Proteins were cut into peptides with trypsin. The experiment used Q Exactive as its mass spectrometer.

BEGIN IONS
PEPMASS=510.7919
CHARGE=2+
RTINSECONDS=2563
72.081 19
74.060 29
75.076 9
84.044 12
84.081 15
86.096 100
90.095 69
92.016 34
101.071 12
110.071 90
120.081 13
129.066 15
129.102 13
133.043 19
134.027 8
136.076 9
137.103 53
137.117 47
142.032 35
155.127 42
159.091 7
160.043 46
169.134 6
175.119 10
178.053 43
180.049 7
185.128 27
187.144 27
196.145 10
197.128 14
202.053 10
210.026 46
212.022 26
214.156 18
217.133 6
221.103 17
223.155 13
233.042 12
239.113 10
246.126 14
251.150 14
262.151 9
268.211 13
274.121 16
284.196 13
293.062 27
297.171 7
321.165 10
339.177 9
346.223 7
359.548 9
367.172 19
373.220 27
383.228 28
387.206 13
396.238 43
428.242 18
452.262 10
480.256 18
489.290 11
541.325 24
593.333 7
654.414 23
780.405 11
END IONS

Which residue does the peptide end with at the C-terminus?
That is lysine (K).

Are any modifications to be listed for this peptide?
Yes. On the peptide: carbamidomethylation on C7 and a heavy SILAC label on K9.

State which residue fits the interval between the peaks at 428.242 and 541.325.
Observed difference: 113.083. Matching residue: leucine or isoleucine (L/I). Residue mass: 113.084.

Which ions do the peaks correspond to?
| m/z | ion |
|---|---|
| 155.127 | y1 +K[Label:13C(6)15N(2)] |
| 268.211 | y2 +I |
| 428.242 | y3 +C[Carbamidomethyl] |
| 541.325 | y4 +L |
| 654.414 | y5 +I |
| 396.238 | y6++ +H |
| 129.066 | b2 +AG |
| 367.172 | b4 +TH |
| 480.256 | b5 +I |
| 297.171 | b6++ +L |
| 137.117 | y1-H2O |
| 101.071 | a2 |
| 339.177 | a4 |
| 452.262 | a5 |
| 387.206 | int(ILC[Carbamidomethyl]) |
| 74.060 | immonium T |
| 86.096 | immonium L/I |
| 110.071 | immonium H |
| 133.043 | immonium C(cam) |

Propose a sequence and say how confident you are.
AGTHILC[Carbamidomethyl]IK[Label:13C(6)15N(2)] (0.99)

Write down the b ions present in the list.
b2, b4, b5 and b6.